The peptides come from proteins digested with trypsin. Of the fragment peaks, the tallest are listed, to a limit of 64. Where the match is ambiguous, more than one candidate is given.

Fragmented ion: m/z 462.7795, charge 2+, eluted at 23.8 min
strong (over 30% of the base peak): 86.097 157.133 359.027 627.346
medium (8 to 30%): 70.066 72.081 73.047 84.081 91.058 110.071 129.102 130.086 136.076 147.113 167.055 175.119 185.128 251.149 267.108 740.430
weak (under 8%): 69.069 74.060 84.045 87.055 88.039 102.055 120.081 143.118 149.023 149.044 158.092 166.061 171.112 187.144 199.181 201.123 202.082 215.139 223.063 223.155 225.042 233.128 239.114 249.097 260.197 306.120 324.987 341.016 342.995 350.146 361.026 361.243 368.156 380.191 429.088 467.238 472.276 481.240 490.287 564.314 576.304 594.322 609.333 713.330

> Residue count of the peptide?
Its length is 8 residues.

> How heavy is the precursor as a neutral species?
923.544 Da [(m/z − 1.00728) × 2].

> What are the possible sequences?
{"AIIHETLK": "99%"}

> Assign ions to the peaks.
86.097 -> immonium L/I | 157.133 -> a2 | 627.346 -> y5 | 84.081 -> immonium K-NH3 | 129.102 -> y1-H2O | 110.071 -> immonium H | 147.113 -> y1 | 130.086 -> y1-NH3 | 185.128 -> b2 | 740.430 -> y6 | 490.287 -> y4 | 361.243 -> y3 | 481.240 -> int IHET | 380.191 -> int IHE | 368.156 -> int HET | 350.146 -> int HET-H2O | 472.276 -> y4-H2O | 260.197 -> y2 | 84.045 -> immonium E-H2O | 74.060 -> immonium T | 102.055 -> immonium E | 564.314 -> b5 | 609.333 -> y5-H2O

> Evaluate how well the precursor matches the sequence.
Error +0.5 ppm vs. calculated m/z 462.7793.

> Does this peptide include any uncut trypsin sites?
None.

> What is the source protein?
Tetraspanin (A0A3Q0KGQ8), residues 89 to 96.